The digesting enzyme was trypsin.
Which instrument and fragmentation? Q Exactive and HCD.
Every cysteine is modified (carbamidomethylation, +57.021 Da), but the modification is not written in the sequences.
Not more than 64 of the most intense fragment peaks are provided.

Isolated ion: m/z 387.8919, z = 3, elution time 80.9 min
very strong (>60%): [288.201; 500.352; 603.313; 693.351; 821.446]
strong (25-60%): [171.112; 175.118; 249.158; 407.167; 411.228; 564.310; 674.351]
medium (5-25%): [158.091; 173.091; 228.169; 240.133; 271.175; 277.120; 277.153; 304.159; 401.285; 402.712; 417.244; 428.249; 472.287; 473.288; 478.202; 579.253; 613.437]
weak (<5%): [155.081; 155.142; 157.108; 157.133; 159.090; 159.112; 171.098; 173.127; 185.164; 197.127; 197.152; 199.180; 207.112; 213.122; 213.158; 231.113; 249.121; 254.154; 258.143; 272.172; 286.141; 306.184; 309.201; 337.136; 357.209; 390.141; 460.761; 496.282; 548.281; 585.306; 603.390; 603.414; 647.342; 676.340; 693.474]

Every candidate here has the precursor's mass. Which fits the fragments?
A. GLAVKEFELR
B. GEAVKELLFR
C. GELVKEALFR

Answer A: GLAVKEFELR.

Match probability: 0.99
Peak labels:
175.118 y1
288.201 y2
417.244 y3
564.310 y4
693.351 y5
821.446 y6
411.228 y6(2+)
460.761 y7(2+)
496.282 y8(2+)
171.112 b2
157.108 y1-18
158.091 y1-17
271.175 y2-17
402.712 y6-17(2+)
228.169 int. VK
240.133 int. KE-18
258.143 int. KE
357.209 int. VKE
428.249 int. AVKE